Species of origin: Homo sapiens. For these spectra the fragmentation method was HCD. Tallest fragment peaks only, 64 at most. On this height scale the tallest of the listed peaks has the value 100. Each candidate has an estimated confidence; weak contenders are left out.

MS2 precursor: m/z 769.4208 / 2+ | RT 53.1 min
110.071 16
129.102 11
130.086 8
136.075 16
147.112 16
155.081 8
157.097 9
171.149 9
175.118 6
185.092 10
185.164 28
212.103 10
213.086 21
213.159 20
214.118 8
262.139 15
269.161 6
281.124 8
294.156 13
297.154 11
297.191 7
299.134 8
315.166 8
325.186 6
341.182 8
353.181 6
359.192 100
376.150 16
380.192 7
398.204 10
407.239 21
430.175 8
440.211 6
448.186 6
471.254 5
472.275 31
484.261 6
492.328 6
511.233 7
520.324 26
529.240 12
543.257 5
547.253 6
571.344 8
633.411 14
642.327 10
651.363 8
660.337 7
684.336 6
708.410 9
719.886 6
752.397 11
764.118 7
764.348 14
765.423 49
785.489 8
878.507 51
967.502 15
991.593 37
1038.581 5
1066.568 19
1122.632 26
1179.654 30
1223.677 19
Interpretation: VGGTTMIIGHVLPDK (prob. 99%)
Molecular formula: C68H116N18O20S | Calculated monoisotopic mass: 1536.8334 Da | Precursor mass error: -4.1 ppm | Intensity explained: 72% | Bonds covered: 13 of 14 | Source protein: Dihydropyrimidinase-related protein 5 (DPYSL5, Q9BPU6) | Residues: 91-105 | Order not fixed by the main ion series: G9-H10
Peak annotations:
110.07,imm. H
129.10,a2+
130.09,y1-NH3+
147.11,y1+
157.10,b2+
185.09,internal-PD-CO
185.16,internal-VL-CO
213.09,internal-PD
213.16,internal-VL
214.12,b3+
262.14,y2+
294.16,internal-GHV
297.15,b4-H2O+
315.17,b4+
341.18,y3-H2O+
359.19,y3+
398.20,b5-H2O+
407.24,internal-IGHV
472.28,y4+
529.24,b6-H2O+
547.25,b6+
571.34,y5+
642.33,b7-H2O+
660.34,b7+
719.89,y14++
765.42,y7+
878.51,y8+
967.50,b10+
991.59,y9+
1038.58,a11+
1066.57,b11+
1122.63,y10+
1179.65,b12+
1223.68,y11+